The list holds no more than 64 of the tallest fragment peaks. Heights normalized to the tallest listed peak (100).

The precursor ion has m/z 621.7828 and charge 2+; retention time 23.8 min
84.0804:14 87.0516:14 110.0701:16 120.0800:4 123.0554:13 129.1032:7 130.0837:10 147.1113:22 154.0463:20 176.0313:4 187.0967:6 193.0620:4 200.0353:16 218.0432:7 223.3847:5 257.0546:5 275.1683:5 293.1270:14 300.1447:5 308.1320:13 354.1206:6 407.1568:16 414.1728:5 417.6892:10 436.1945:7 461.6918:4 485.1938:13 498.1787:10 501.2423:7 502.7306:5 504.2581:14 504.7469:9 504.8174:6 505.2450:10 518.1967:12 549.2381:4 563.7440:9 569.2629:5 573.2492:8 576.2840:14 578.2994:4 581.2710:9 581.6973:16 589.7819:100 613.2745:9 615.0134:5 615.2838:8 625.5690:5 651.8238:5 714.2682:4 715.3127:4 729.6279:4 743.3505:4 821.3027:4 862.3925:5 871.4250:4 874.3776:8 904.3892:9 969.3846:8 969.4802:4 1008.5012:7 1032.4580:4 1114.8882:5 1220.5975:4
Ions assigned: y1 +K = 147.1113; y2 +Q = 275.1683; y7 = 871.4250; y8 +H = 1008.5012; y8^2+ = 504.7469; y1-H2O = 129.1032; y1-NH3 = 130.0837; y9-H2O^2+ = 569.2629; b3-CH4SO = 308.1320; b3-H2O = 354.1206; b4-CH4SO = 436.1945; b8-CH4SO = 904.3892; precursor-CH4SO^2+ = 589.7819; precursor-NH3^2+ = 613.2745; K-NH3 immonium = 84.0804; H immonium = 110.0701; F immonium = 120.0800; y8^2+ 13C = 505.2450
Sequences that fit: {"SM[+15.9949]HQGIEFQK plus a sodium ion in place of a proton (+21.982 Da), site not determined": "tentative"}
Measured neutral mass: 1241.551 Da

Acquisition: The sample was taken from Haloferax mediterranei ATCC 33500. Sample conditions: strain: R-4 (ATCC 33500); material: membrane fraction (detergent micelles); genotype: wild type; treatment: anaerobic with 50 mM nitrate (denitrifying); time: 6 days anaerobic incubation; medium: 20% salt water with 0.5% yeast extract; extract: Triton X-100 solubilised membrane proteins; method: reversed-phase peptide LC, positive ESI QTOF, Auto MS/MS. The digestion used trypsin. The data were collected using CID fragmentation.